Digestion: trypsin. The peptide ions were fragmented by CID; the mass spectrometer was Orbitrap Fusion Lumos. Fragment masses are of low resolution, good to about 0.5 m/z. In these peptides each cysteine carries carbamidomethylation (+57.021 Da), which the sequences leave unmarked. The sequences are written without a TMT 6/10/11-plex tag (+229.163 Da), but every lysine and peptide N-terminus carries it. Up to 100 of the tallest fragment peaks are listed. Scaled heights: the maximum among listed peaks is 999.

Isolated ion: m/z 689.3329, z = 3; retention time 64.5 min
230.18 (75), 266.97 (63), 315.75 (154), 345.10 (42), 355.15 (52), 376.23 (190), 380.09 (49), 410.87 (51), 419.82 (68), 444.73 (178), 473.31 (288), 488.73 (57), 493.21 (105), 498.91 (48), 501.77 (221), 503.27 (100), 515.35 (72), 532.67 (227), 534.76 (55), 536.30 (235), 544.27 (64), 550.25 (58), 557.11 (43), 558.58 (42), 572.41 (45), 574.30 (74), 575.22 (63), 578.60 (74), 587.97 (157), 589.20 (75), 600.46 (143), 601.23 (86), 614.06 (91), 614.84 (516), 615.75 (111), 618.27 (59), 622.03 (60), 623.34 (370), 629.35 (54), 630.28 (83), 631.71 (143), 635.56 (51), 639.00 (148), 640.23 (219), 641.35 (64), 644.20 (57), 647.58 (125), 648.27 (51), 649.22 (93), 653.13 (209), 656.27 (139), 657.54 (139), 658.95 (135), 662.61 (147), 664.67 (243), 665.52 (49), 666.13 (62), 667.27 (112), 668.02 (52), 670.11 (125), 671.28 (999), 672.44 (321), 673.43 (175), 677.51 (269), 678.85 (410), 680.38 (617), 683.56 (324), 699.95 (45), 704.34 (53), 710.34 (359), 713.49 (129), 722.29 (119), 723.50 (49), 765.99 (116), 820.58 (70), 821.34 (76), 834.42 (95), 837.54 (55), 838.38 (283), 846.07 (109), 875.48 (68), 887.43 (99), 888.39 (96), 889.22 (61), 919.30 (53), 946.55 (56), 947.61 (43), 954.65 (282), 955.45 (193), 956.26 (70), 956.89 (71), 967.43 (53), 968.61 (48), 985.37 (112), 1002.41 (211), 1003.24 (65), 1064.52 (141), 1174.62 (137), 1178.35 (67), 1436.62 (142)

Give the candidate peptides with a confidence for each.
* ERDEENPEQSSCK - very high, 99%

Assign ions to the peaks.
315.75: b3^2 | 376.23: y1 | 419.82: y5^2 | 444.73: b5^2 | 493.21: b6-17^2 or b6-18^2 | 501.77: b6^2 | 515.35: b2 | 532.67: y7^2 | 536.30: y2 | 550.25: b7^2 | 614.84: b8^2 | 623.34: y3 | 630.28: b3 | 678.85: b9^2 | 683.56: prec-18^3 | 710.34: y4 | 713.49: b10-18^2 | 722.29: b10^2 | 765.99: b11^2 | 821.34: y5-17 | 838.38: y5 | 846.07: b12^2 | 967.43: y6 | 985.37: b6-17 | 1002.41: b6 | 1003.24: b6 13C | 1064.52: y7 | 1436.62: y10

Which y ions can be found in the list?
y1, y2, y3, y4, y5, y6, y7 and y10.